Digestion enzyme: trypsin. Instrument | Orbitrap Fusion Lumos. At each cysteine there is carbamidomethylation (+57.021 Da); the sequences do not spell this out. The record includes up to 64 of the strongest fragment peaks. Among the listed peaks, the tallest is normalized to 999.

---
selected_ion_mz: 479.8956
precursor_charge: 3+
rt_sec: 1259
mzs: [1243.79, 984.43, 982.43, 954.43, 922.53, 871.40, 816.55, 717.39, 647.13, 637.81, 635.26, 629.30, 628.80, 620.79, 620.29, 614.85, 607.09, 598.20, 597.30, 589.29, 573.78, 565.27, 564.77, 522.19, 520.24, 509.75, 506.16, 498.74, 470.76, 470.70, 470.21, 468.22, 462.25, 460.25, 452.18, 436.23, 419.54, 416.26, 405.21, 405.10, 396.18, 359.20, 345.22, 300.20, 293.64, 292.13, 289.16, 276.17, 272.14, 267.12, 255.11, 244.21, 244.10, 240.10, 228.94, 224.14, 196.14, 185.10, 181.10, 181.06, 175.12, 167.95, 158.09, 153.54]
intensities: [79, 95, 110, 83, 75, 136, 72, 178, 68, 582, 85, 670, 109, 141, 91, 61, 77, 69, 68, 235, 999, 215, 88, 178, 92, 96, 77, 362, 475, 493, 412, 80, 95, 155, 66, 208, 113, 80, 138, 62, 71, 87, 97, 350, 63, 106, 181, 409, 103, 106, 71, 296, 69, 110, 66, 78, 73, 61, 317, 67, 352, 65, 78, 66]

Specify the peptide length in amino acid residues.
The peptide is 11 residues long.

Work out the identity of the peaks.
  175.12 y1
  276.17 y2
  405.21 y3
  520.24 y4
  635.26 y5
  396.18 y6²⁺
  509.75 y8²⁺
  573.78 y9²⁺
  637.81 y10²⁺
  292.13 b2
  158.09 y1-NH3
  564.77 y9-H2O²⁺
  565.27 y9-NH3²⁺
  628.80 y10-H2O²⁺

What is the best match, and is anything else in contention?
YQQQVRDDETR (near certain)

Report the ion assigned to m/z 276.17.
The signal at m/z 276.17 is annotated y2: the last 2 residues (TR), charge 1+.